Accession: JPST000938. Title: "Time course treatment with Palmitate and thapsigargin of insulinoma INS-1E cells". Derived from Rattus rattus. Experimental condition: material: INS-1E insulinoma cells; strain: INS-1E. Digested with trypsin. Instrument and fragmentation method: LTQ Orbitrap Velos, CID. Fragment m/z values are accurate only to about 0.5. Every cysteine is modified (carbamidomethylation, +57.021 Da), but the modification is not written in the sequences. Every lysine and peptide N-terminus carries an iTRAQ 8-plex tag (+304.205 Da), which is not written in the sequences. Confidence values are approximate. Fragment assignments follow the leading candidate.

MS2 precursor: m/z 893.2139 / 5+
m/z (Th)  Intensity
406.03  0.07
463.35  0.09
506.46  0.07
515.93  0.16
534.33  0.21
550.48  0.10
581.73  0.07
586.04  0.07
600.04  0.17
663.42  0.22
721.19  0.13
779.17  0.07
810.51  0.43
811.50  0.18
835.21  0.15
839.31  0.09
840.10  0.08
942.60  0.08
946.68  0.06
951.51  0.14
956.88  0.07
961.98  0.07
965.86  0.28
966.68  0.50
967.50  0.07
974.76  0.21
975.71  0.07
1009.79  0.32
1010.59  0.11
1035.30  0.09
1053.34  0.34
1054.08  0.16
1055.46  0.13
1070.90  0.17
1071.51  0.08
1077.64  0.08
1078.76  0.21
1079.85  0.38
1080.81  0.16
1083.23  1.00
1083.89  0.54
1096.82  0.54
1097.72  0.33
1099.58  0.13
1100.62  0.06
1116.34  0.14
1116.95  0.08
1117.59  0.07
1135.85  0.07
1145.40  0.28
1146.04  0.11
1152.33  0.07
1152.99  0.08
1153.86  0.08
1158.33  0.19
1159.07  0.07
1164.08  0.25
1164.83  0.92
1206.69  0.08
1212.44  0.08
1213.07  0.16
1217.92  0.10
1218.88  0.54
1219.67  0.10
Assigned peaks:
463.35	b2
506.46	a3
534.33	b3
581.73	y8++
663.42	b4
810.51	b5
811.50	b5 M+1
835.21	y12++
839.31	y20+++ or b13++
961.98	y24+++
974.76	b16++
1009.79	y15++
1053.34	y16++
1079.85	b18++
1083.23	y27+++
1096.82	y17++
1099.58	b8-H2O
1100.62	b8-H2O M+1
1152.99	y18++
1164.08	y30+++
Peptide call: SAAEM[+15.9949]YGSVPEHPSPSPLLSSSFDLDYDFQRDYYDR (almost certain, 99%)
Modifications: oxidation on M5 | Chemical formula: C191[13C]7H285N48[15N]O67S | Calculated mass: 4461.0326 Da | Mass error: +0.1 ppm | Matched intensity: 40% | Bonds covered: 14 of 35 | Protein match: Heterogeneous nuclear ribonucleoprotein C, isoform CRA_a (Hnrnpc, A6KEG3) | Order not shown by the fragments: S1-A2, G7-V9, P10-H12, P13-S16, P17-L18, S22-D24, L25-D28, F29-R36